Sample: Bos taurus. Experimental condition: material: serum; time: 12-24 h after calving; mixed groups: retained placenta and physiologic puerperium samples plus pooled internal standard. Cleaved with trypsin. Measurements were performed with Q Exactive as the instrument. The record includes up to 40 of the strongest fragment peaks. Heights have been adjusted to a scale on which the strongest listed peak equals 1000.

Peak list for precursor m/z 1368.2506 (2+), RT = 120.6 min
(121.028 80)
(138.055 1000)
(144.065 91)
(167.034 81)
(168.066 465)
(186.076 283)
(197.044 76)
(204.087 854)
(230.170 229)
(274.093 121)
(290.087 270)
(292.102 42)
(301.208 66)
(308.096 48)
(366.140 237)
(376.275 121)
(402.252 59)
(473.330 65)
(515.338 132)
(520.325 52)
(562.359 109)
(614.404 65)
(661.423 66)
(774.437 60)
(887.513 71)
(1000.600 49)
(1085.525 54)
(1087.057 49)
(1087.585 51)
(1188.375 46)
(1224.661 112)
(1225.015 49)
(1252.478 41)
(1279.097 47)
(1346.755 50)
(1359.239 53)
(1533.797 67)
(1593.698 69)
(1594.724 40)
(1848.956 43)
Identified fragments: 376.28 (y1 +K[+229.1629]) | 562.36 (y2 +W) | 661.42 (y3 +V) | 1848.96 (y14) | 301.21 (b1 +[+229.1629]-A) | 402.25 (b2 +T) | 515.34 (b3 +L) | 614.40 (b4 +V) | 774.44 (b5 +C[+57.0215]) | 887.51 (b6 +L) | 1000.60 (b7 +I) | 1224.66 (b9 +SD[+21.9819]) | 1346.76 (y10-H2O) | 1359.24 (prec-H2O++) | 230.17 (whole tag)
Candidate: [+229.1629]-ATLVC[+57.0215]LISDFYPGSVTVVWK[+229.1629] + a sodium ion in place of a proton (+21.982 Da) (site open) 90%
Measured neutral mass: 2734.487 Da